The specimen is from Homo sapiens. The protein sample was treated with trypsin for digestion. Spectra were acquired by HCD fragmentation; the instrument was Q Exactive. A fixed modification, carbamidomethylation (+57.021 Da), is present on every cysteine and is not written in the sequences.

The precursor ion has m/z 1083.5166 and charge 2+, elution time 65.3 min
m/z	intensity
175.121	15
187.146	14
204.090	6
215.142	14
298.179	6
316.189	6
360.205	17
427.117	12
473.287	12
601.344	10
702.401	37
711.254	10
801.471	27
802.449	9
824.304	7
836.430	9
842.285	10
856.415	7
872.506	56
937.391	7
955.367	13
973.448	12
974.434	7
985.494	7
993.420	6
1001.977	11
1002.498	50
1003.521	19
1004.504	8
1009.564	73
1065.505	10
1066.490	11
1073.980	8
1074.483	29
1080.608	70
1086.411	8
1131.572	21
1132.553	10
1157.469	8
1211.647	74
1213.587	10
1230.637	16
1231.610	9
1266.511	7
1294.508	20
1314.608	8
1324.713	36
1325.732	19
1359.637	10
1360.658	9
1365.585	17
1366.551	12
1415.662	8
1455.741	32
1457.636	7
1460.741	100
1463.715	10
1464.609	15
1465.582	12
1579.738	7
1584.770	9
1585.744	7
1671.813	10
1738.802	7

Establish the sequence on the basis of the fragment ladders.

The 2+ precursor at m/z 1083.5166 corresponds to a neutral mass of 2165.019 Da.

Reading the y ions from the C-terminus, with water plus a proton (19.018) as the start:
y1 175.121: +156.103 = R
y3 360.205: +185.084 = possibly A + N, or G + Q (order not shown)
y4 473.287: +113.082 = L/I
y5 601.344: +128.057 = Q
y6 702.401: +101.057 = T
y7 801.471: +99.070 = V
y8 872.506: +71.035 = A
y9 1009.564: +137.058 = H
y10 1080.608: +71.044 = A
y11 1211.647: +131.039 = M
y12 1324.713: +113.066 = L/I
y13 1455.741: +131.028 = M
y14 1584.770: +129.029 = E
y15 1671.813: +87.043 = S
What remains between the final y ion and the whole peptide (MH+)? 494.21 = residues not identified by this step

Take a proton (1.007) as the start and read the b series from the N-terminus:
b 711.254: +710.247 = residues not identified by this step
b 842.285: +131.031 = M
b 955.367: +113.082 = L/I
b 1086.411: +131.044 = M
b 1294.508: +208.097 = possibly A + H (order not shown)
b 1464.609: +170.101 = possibly A + V, or G + L/I (order not shown)

Putting the steps together: [494.21]SEMLMAHAVTQL[185.084]R. This is not a full sequence. L stands for leucine or isoleucine, which have the same mass.

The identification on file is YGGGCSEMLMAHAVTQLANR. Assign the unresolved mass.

The gap of 494.21 is YGGGC[+57.0215], calculated 494.158.
The gap of 185.084 is AN, calculated 185.080.
The peptide's calculated mass is 2164.982 Da.

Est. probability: 99%
Identified fragments: 175.12 y1; 360.21 y3; 473.29 y4; 601.34 y5; 702.40 y6; 801.47 y7; 872.51 y8; 1009.56 y9; 1080.61 y10; 1211.65 y11; 1324.71 y12; 1455.74 y13; 1584.77 y14; 1671.81 y15; 836.43 y15++; 973.45 y18++; 1001.98 y19++; 711.25 b7; 842.29 b8; 955.37 b9; 1086.41 b10; 1157.47 b11; 1294.51 b12; 1464.61 b14; 1266.51 a12; 1074.48 precursor-H2O++